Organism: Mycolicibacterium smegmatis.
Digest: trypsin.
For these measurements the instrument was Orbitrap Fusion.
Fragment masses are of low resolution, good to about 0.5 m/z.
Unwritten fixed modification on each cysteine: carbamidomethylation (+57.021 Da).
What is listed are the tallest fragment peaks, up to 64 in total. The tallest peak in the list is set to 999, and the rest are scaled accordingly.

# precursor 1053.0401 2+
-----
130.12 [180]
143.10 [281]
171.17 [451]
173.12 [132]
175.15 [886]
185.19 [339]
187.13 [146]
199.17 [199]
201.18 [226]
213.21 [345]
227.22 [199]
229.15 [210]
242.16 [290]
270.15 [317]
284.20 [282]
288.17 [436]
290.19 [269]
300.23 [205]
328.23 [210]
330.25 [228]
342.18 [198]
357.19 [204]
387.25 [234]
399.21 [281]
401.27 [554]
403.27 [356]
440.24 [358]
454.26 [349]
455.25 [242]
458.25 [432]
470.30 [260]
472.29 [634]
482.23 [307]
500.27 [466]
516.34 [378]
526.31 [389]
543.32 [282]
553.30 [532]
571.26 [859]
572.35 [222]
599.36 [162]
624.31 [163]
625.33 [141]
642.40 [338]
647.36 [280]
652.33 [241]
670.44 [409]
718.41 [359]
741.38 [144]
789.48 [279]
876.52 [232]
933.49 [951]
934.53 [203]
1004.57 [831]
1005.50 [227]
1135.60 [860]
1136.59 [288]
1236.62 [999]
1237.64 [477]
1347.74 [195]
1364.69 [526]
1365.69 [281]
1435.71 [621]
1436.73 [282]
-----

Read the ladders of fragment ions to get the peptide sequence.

Charge 2+ and m/z 1053.0401 put the neutral mass of the precursor at 2104.066 Da.

Here is the y series, read from the C-terminus and starting from water plus a proton (19.018):
y1 175.15: +156.13 = R
y2 290.19: +115.04 = D
y3 403.27: +113.08 = L/I
y4 516.34: +113.07 = L/I
y5 647.36: +131.02 = M
y6 718.41: +71.05 = A
y7 789.48: +71.07 = A
y8 876.52: +87.04 = S
y9 933.49: +56.97 = G
y10 1004.57: +71.08 = A
y11 1135.60: +131.03 = M
y12 1236.62: +101.02 = T
y13 1364.69: +128.07 = K/Q
y14 1435.71: +71.02 = A
Taking the last y ion from MH+ leaves 669.36 = an unresolved gap

In the b series, reading runs from the N-terminus and begins at a proton (1.007):
b2 171.17: +170.16 = a mass that would fit A + V, or G + L/I
b3 242.16: +70.99 = A
b5 458.25: +216.09 = a mass that would fit D + T, or E + S
b6 571.26: +113.01 = L/I
b7 670.44: +99.18 = V
b8 741.38: +70.94 = A

Together the steps give <gap 170.16>A<gap 216.09>LVA(K/Q)TMAGSAAMLLDR, with each open stretch written as its mass. Leu and Ile weigh the same, so both are written L.

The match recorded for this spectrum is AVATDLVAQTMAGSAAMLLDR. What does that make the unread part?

Gap 170.16 -> AV (170.106)
Gap 216.09 -> TD (216.075)
The peptide's calculated mass is 2104.066 Da.

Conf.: near certain
Annotation:
* 143.10 = a(2)
* 171.17 = b(2)
* 175.15 = y(1)
* 242.16 = b(3)
* 290.19 = y(2)
* 403.27 = y(3)
* 440.24 = b(5)-H2O
* 458.25 = b(5)
* 516.34 = y(4)
* 543.32 = a(6)
* 553.30 = b(6)-H2O
* 571.26 = b(6)
* 572.35 = b(6)+i
* 642.40 = a(7)
* 647.36 = y(5)
* 652.33 = b(7)-H2O
* 670.44 = b(7)
* 718.41 = y(6)
* 741.38 = b(8)
* 789.48 = y(7)
* 876.52 = y(8)
* 933.49 = y(9)
* 934.53 = y(9)+i
* 1004.57 = y(10)
* 1005.50 = y(10)+i
* 1135.60 = y(11)
* 1136.59 = y(11)+i
* 1236.62 = y(12)
* 1237.64 = y(12)+i
* 1347.74 = y(13)-NH3
* 1364.69 = y(13)
* 1365.69 = y(13)+i
* 1435.71 = y(14)
* 1436.73 = y(14)+i